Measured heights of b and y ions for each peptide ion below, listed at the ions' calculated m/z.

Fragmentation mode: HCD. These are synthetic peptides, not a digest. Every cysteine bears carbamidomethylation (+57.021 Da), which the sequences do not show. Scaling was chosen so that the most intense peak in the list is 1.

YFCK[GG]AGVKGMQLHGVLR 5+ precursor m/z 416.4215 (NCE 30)
```text
• 175.119;0.27 y1
• 288.203;0.15 y2
• 291.180;0.40 y5^2
• 311.139;0.13 b2
• 347.722;0.08 y6^2
• 380.222;0.14 y10^3
• 387.271;0.06 y3
• 411.751;0.05 y7^2
• 432.252;0.28 y12^3
• 444.293;1.00 y4
• 455.931;0.39 y13^3
• 471.170;0.07 b3
• 477.271;0.09 y8^2
• 505.782;0.64 y9^2
• 536.644;0.09 y14^3
• 569.829;0.60 y10^2
• 581.352;0.57 y5
• 589.987;0.08 y15^3
• 619.364;0.07 y11^2
• 647.874;0.21 y12^2
• 683.393;0.33 y13^2
• 694.436;0.20 y6
• 822.494;0.12 y7
• 953.535;0.03 y8
• 1010.556;0.14 y9
```

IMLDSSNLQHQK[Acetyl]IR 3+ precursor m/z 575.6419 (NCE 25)
```text
• 245.132;0.13 b2
• 358.216;0.01 b3
• 539.809;0.01 y8^2
• 583.325;0.03 y9^2
• 586.367;0.02 y4
• 626.841;0.13 y10^2
• 684.355;0.27 y11^2
• 723.426;0.03 y5
• 740.897;1.00 y12^2
• 806.417;0.26 y13^2
• 851.485;0.02 y6
```

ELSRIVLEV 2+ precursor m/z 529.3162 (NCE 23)
```text
• 118.086;0.88 y1
• 243.134;0.31 b2
• 247.129;0.29 y2
• 470.777;0.36 b8^2
• 698.420;0.50 b6
• 811.504;0.64 b7
• 940.546;1.00 b8
```

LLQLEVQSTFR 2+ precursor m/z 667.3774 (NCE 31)
```text
• 175.119;0.07 y1
• 227.175;0.29 b2
• 322.187;0.06 y2
• 355.234;0.43 b3
• 369.201;0.02 y6^2
• 423.235;0.07 y3
• 468.318;0.06 b4
• 510.267;0.30 y4
• 554.293;0.03 y9^2
• 597.361;0.04 b5
• 638.326;0.46 y5
• 696.429;0.02 b6
• 737.394;0.57 y6
• 866.437;0.97 y7
• 979.521;1.00 y8
• 1107.579;0.53 y9
• 1220.663;0.04 y10
```

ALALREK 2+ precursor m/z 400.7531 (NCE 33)
```text
• 147.113;0.05 y1
• 185.128;0.18 b2
• 256.166;0.03 b3
• 276.155;0.01 y2
• 308.692;0.07 y5^2
• 365.235;0.10 y6^2
• 432.257;0.06 y3
• 545.341;0.20 y4
• 616.378;1.00 y5
• 729.462;0.08 y6
```

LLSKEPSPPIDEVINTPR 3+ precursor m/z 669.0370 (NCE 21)
```text
• 175.119;0.01 y1
• 227.175;0.35 b2
• 272.172;0.12 y2
• 300.677;0.02 y5^2
• 314.207;0.02 b3
• 350.211;0.03 y6^2
• 373.219;0.11 y3
• 378.219;0.01 b7^2
• 414.732;0.03 y7^2
• 426.745;0.13 b8^2
• 442.302;0.03 b4
• 472.246;0.04 y8^2
• 475.271;0.22 b9^2
• 487.262;0.37 y4
• 531.813;0.18 b10^2
• 571.345;0.09 b5
• 577.314;0.06 y10^2
• 589.327;0.12 b11^2
• 600.346;0.73 y5
• 625.841;1.00 y11^2
• 653.848;0.40 b12^2
• 668.398;0.02 b6
• 699.415;0.24 y6
• 703.382;0.47 b13^2
• 717.883;0.06 y13^2
• 755.430;0.43 b7
• 759.924;0.14 b14^2
• 782.404;0.02 y14^2
• 816.946;0.06 b15^2
• 828.457;0.13 y7
• 846.452;0.04 y15^2
• 852.483;0.03 b8
• 867.470;0.08 b16^2
• 889.968;0.80 y16^2
• 943.484;0.34 y8
• 946.510;0.06 y17^2
• 1056.568;0.05 y9
• 1062.619;0.06 b10
• 1153.621;0.11 y10
• 1177.646;0.02 b11
• 1306.689;0.03 b12
• 1405.757;0.02 b13
```

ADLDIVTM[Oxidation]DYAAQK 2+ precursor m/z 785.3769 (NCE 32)
```text
• 147.113;0.09 y1
• 187.071;0.27 b2
• 275.171;0.11 y2
• 300.155;0.26 b3
• 346.208;0.26 y3
• 415.182;1.00 b4
• 417.246;0.24 y4
• 472.213;0.04 y8^2
• 521.747;0.01 y9^2
• 528.266;0.24 b5
• 580.309;0.20 y5
• 627.335;0.04 b6
• 695.336;0.17 y6
• 728.383;0.01 b7
• 842.371;0.16 y7
• 943.419;0.60 y8
• 1042.487;0.52 y9
• 1155.571;0.12 y10
• 1270.598;0.10 y11
```

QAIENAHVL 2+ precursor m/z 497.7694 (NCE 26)
```text
• 132.102;0.09 y1
• 200.103;0.28 b2
• 231.170;0.15 y2
• 313.187;0.14 b3
• 341.680;0.05 y6^2
• 368.229;0.21 y3
• 382.688;0.10 b7^2
• 398.222;0.27 y7^2
• 432.222;0.16 b8^2
• 439.266;0.22 y4
• 442.230;0.01 b4
• 553.309;0.61 y5
• 627.310;0.02 b6
• 682.352;1.00 y6
• 764.369;0.05 b7
• 795.436;0.53 y7
• 866.473;0.13 y8
```

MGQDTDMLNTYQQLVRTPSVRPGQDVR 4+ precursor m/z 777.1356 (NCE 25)
```text
• 175.119;0.03 y1
• 189.069;0.08 b2
• 274.187;1.00 y2
• 317.128;0.21 b3
• 432.155;0.18 b4
• 533.202;0.05 b5
• 612.678;0.03 y16^3
• 648.229;0.08 b6
• 667.033;0.05 y17^3
• 700.715;0.10 y18^3
• 738.729;0.51 y19^3
• 776.424;0.41 y20^3
• 779.270;0.05 b7
• 820.104;0.28 y21^3
• 858.447;0.41 y22^3
• 892.129;0.36 y23^3
• 930.471;0.49 y24^3
• 944.785;0.10 b25^3
• 973.158;0.05 y25^3
• 992.165;0.18 y26^3
```

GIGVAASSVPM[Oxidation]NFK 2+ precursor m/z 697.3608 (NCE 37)
```text
• 171.113;0.41 b2
• 228.134;0.82 b3
• 294.181;0.07 y2
• 327.203;0.05 b4
• 398.240;0.02 b5
• 408.224;0.23 y3
• 555.260;0.04 y4
• 652.312;1.00 y5
• 751.381;0.05 y6
• 838.413;0.05 y7
• 925.445;0.10 y8
• 996.482;0.06 y9
• 1067.519;0.07 y10
```

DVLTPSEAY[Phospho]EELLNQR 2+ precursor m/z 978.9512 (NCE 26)
```text
• 175.119;0.04 y1
• 215.103;0.19 b2
• 303.178;0.04 y2
• 328.187;0.27 b3
• 417.220;0.15 y3
• 429.234;0.29 b4
• 530.305;0.09 y4
• 643.389;0.06 y5
• 764.838;1.00 y12^2
• 772.431;0.02 y6
• 813.399;0.12 b8
• 815.361;0.41 y13^2
• 871.904;0.02 y14^2
• 901.474;0.06 y7
• 1144.503;0.07 y8
• 1215.541;0.09 y9
• 1344.583;0.02 y10
• 1431.615;0.05 y11
• 1528.668;0.41 y12
• 1629.716;0.03 y13
```

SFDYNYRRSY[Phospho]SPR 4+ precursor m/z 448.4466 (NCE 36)
```text
• 175.119;0.20 y1
• 235.108;0.10 b2
• 272.172;0.15 y2
• 359.204;0.04 y3
• 388.849;0.04 y8^3
• 423.187;0.09 y6^2
• 426.863;0.11 y9^3
• 481.217;0.82 y10^3
• 519.560;1.00 y11^3
• 568.582;0.22 y12^3
• 582.769;0.10 y8^2
• 602.233;0.03 y4
• 639.791;0.17 y9^2
• 689.265;0.15 y5
• 721.322;0.10 y10^2
• 778.836;0.05 y11^2
```

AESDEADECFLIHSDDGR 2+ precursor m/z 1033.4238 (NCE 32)
```text
• 175.119;0.08 y1
• 201.087;0.20 b2
• 232.140;0.51 y2
• 288.119;0.06 b3
• 347.167;0.25 y3
• 403.146;0.12 b4
• 462.194;0.09 y4
• 532.189;0.07 b5
• 549.226;0.43 y5
• 603.226;0.09 b6
• 686.285;1.00 y6
• 732.315;0.06 y12^2
• 799.369;0.52 y7
• 832.354;0.09 y14^2
• 912.453;0.33 y8
• 933.384;0.14 y16^2
• 1059.522;0.20 y9
• 1219.552;0.26 y10
• 1348.595;0.16 y11
• 1463.622;0.26 y12
• 1534.659;0.14 y13
• 1834.707;0.06 b16
```